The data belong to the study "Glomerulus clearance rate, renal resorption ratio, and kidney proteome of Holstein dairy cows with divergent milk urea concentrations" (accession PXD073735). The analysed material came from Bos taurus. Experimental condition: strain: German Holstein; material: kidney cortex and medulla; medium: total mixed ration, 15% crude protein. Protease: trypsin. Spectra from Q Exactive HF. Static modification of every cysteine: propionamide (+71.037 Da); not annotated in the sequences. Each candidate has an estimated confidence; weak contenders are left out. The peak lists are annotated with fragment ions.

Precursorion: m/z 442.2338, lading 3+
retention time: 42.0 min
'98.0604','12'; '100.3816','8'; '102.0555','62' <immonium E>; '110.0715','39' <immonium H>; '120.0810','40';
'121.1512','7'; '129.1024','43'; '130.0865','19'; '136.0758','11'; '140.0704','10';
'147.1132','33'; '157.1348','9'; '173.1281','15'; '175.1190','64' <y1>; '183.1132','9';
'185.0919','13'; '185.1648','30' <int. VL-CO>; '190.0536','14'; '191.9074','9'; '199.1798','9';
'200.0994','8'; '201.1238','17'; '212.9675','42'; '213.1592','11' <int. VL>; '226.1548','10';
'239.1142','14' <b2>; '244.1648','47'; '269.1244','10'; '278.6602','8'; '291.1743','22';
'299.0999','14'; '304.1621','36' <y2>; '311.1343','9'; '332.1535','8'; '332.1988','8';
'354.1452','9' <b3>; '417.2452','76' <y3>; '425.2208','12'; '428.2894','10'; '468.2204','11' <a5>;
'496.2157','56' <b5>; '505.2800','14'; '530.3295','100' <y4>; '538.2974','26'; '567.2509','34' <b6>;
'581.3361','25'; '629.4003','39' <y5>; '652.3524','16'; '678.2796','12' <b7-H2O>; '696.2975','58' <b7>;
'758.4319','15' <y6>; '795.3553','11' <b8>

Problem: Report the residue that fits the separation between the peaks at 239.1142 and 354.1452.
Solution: Delta = 115.0310; match: aspartate (D) (residue mass 115.0269).

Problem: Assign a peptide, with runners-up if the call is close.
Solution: HTDAAAEVLLER (99%)

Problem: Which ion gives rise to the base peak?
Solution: That's y4 at m/z 530.3295, in other words the last 4 residues (LLER), charge 1+.

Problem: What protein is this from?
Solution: 3-hydroxyisobutyryl-CoA hydrolase, mitochondrial (HIBCH, Q2HJ73), residues 31 to 42.